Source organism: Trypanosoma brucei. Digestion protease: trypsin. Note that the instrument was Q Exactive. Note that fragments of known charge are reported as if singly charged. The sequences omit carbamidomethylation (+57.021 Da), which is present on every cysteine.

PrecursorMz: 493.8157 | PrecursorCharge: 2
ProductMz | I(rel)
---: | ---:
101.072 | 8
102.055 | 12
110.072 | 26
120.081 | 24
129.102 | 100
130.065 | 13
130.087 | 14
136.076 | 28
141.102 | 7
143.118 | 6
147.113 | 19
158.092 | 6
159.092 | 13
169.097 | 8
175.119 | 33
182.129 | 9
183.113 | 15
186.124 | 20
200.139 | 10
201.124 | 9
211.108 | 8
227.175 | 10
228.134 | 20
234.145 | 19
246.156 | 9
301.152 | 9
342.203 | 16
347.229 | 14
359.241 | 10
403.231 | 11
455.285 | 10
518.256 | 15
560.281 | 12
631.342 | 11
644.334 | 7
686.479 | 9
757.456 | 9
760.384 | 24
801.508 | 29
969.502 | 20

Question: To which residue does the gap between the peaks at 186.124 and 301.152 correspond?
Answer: Here the gap is 115.028, a match for aspartate (D) with its residue mass of 115.027.

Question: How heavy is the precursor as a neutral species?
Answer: The calculation (m/z − 1.00728) × 2 returns 985.617 Da.

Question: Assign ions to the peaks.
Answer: 147.113 y1, 234.145 y2, 347.229 y3, 686.479 y6, 801.508 y7, 186.124 b2, 301.152 b3, 129.102 y1-18, 130.087 y1-17, 169.097 b2-17, 342.203 internal-DIL, 455.285 internal-DILI

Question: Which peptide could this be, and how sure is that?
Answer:
1. GKDILIISK (99%)

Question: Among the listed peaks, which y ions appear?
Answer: y1, y2, y3, y6 and y7.